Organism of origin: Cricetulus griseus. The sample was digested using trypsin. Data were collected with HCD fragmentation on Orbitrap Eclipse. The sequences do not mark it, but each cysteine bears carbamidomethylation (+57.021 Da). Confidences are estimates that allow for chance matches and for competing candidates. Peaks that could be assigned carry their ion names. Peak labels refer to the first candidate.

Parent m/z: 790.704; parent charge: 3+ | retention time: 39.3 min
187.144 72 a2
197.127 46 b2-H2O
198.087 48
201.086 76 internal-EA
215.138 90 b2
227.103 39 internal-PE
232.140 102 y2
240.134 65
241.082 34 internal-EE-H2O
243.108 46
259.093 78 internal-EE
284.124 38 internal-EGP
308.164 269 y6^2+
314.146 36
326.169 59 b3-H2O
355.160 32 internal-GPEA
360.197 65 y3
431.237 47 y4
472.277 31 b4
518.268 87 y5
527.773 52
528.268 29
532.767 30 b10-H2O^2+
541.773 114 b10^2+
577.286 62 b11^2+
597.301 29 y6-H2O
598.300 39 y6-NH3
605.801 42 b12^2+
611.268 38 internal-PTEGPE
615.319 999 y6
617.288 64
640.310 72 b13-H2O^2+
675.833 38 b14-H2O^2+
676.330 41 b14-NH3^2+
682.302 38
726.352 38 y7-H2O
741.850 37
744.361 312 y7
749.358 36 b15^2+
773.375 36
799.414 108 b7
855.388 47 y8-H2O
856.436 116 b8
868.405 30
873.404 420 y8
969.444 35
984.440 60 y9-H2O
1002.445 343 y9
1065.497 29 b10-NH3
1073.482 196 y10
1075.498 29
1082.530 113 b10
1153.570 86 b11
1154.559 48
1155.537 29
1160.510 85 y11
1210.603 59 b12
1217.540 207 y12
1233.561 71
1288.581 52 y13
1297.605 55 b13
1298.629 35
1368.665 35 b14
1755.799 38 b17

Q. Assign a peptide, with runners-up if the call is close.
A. LTEKPTEGPEAGSAEEEPSAQGR [near certain, 99%]

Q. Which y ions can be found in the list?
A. y2, y3, y4, y5, y6, y7, y8, y9, y10, y11, y12 and y13.

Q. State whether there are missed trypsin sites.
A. Count: 0.

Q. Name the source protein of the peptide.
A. non-specific serine/threonine protein kinase (Slk, A0A8C2M6Q7), residues 583 to 605 (other genes whose proteins hold it: 1).